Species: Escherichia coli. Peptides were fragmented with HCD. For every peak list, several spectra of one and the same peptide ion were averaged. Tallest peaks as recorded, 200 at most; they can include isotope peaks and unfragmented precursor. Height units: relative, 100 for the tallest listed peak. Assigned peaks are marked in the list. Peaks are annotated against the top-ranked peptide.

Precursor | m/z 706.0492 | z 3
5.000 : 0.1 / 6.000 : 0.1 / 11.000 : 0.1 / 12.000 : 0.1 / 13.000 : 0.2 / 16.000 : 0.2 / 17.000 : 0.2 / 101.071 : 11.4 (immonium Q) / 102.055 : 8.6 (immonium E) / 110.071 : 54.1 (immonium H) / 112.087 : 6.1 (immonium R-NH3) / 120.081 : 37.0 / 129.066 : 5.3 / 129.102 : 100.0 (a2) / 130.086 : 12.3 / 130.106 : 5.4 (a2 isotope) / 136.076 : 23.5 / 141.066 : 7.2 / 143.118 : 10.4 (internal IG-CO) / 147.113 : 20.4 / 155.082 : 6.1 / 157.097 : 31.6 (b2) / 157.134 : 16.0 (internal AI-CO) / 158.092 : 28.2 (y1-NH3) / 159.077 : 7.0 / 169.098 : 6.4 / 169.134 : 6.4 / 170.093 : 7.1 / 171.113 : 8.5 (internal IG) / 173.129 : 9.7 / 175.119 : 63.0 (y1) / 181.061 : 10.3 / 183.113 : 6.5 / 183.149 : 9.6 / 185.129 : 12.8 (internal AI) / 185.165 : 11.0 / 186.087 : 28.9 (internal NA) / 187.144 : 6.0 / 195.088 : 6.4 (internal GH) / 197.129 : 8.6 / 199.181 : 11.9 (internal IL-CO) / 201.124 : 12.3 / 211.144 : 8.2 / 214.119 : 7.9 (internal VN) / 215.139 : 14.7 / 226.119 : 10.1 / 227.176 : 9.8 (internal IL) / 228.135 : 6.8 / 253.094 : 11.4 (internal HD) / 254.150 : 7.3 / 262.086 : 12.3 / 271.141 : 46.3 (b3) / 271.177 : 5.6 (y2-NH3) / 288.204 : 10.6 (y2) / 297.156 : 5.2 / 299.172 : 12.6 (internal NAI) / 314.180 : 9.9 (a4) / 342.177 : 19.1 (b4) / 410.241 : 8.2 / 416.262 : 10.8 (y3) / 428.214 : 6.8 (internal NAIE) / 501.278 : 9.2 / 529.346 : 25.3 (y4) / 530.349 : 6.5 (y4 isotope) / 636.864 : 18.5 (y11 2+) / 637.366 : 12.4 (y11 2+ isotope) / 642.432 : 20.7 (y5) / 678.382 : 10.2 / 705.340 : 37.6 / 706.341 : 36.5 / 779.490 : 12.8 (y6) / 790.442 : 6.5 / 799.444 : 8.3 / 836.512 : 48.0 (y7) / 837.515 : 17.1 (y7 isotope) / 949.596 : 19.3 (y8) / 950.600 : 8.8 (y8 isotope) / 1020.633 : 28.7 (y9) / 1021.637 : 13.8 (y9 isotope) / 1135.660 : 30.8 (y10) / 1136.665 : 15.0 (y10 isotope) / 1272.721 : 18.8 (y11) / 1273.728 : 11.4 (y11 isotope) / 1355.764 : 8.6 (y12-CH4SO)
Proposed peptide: GVNAIELM(+15.99)HDAIGHILQLR
Confidence in the match: near certain
Lower-ranked matches: none in contention
Calculated mass: 2115.1259 Da | Cleavages seen: 14 of 18 | Species: Escherichia coli | Stretches of unproven order: G1-V2, I5-M8